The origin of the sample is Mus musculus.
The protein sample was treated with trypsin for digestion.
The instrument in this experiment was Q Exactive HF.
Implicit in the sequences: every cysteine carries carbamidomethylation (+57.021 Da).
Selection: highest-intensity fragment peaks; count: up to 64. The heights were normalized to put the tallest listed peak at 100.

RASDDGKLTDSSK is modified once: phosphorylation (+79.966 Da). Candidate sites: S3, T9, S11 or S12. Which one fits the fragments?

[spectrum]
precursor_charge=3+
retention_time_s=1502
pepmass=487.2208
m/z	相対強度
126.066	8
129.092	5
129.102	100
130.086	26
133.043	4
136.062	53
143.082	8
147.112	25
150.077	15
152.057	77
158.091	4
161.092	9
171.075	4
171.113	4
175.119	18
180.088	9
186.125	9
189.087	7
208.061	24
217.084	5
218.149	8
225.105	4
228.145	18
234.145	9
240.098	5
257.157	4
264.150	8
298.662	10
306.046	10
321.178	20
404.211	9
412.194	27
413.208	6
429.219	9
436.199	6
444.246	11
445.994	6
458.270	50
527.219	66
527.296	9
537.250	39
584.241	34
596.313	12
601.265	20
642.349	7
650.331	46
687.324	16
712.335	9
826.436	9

Modified at S3: RAS[Phospho]DDGKLTDSSK. Supporting ion data: y5 at 537.250 and y6 at 650.331. Fit: S3, not T9. It is S3, and not S11, that fits y3 at 321.178, y5 at 537.250 and y6 at 650.331. y3 at 321.178, y5 at 537.250 and y6 at 650.331: consistent with S3, not with S12.

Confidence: confident, 99%
Annotation:
| m/z | ion |
|---|---|
| 129.102 | y1-H2O |
| 130.086 | y1-NH3 |
| 147.112 | y1 |
| 161.092 | y3(2+) |
| 228.145 | b2 |
| 234.145 | y2 |
| 321.178 | y3 |
| 412.194 | b4-H3PO4 |
| 436.199 | y4 |
| 527.219 | b5-H3PO4 |
| 537.250 | y5 |
| 584.241 | b6-H3PO4 |
| 650.331 | y6 |
| 712.335 | b7-H3PO4 |